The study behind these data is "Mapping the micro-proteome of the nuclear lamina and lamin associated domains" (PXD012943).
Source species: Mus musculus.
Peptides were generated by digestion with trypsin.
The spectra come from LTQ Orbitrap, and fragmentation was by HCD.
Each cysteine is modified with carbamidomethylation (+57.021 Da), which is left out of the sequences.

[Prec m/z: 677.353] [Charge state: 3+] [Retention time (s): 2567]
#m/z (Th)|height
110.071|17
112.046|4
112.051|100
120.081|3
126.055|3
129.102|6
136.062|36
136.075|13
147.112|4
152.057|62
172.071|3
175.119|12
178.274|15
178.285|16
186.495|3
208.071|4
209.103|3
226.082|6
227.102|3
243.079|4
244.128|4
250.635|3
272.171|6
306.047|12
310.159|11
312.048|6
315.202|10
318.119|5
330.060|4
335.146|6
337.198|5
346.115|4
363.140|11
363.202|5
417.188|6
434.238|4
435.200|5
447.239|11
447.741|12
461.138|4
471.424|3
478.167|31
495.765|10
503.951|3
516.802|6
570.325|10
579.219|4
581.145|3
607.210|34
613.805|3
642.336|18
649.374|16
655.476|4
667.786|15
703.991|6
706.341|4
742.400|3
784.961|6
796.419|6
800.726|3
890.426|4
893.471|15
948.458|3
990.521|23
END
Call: HAPPPAAVNGQPPPEPSAPAK
Confidence in the match: 90%
Molecular formula: C91H140N26O27; Monoisotopic mass: 2029.0381 Da; Matched intensity: 23%; Cleavages seen: 9 of 20; Source protein: La-related protein 1 (Larp1, Q6ZQ58); Protein positions: 105-125; Organism: Mus musculus
What each peak is: H immonium 110.07, y1-H2O 129.10, y1 147.11, b2 209.10, b5++ 250.64, y3 315.20, int(APPP) 363.20, int(PPPAA) 434.24, y9++ 447.24, y9++ isotope 447.74, y10++ 495.77, y6 570.33, b7 642.34, y8 796.42, y9 893.47, y10 990.52